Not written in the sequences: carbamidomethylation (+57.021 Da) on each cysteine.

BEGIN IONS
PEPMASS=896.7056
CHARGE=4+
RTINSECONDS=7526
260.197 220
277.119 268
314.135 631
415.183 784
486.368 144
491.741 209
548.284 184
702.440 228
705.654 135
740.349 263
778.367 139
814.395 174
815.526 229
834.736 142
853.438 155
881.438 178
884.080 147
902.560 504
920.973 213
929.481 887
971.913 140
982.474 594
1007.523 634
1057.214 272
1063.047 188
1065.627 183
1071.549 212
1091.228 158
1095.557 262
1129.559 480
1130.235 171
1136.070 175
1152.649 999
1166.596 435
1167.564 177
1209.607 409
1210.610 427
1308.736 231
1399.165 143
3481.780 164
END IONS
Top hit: TPDTPEVIEIAFEQGVPVSIDGVSYSLSELILK and a calcium ion in place of two protons (+37.947 Da), position not fixed by the fragments
Estimated confidence: highly likely, 90%
Protein: Argininosuccinate synthase (argG, O34347) | Protein positions: 211-243 | Organism: Bacillus subtilis
Peak identities: y10 = 1152.649 | y17++ = 929.481 | b4 = 415.183 | y19++ = 1007.523 | b3 = 314.135 | b9 = 982.474 | y8 = 902.560 | b11 = 1166.596 | y22++ = 1209.607 | internal FE = 277.119 | b7 = 740.349 | b10 = 1095.557 | y12 = 1308.736 | y7 = 815.526 | y6 = 702.440 | y2 = 260.197 | y17-NH3++ = 920.973 | y20++ = 1071.549 | y20-NH3++ = 1063.047 | y9 = 1065.627 | y21++ = 1136.070 | b8 = 853.438 | y4 = 486.368

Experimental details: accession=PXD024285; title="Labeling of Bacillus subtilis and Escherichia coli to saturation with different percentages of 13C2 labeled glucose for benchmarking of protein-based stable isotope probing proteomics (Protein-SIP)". The study covers Escherichia coli and Bacillus subtilis subsp. subtilis 6051-HGW. Experimental condition: strain: ATCC 6051; material: cells; medium: Bacillus minimal medium with glucose; treatment: glucose-2-13C labeling; dose: 0% 13C2 glucose (natural abundance). The enzyme used for digestion was trypsin. Spectra were acquired by HCD fragmentation; the instrument was Q Exactive Plus.